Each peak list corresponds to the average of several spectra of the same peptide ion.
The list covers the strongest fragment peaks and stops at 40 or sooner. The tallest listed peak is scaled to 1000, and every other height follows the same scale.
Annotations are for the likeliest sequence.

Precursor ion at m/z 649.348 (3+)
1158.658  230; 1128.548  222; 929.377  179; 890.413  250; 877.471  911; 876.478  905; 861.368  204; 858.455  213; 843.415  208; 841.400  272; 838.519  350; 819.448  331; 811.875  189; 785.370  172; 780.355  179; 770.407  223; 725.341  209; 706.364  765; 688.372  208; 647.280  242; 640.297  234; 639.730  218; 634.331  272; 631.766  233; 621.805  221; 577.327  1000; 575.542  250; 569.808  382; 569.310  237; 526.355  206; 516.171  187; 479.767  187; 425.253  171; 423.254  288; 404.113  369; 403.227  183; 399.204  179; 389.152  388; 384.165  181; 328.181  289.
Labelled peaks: 423.254: y3, 577.327: y5, 706.364: y6, 819.448: y7, 328.181: b3, 843.415: b7, 858.455: y8-H2O, 404.113: internal-C(+57.02)EN
Suggested sequence: VLDLLC(+57.02)ENLGLEPGYLK (fairly high)
Modified residues: carbamidomethylation on C6 | Chemical formula: C88H144N20O27S | Intensity explained: 29%

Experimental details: Taxonomy: Zea mays. Fragmentation method: CID.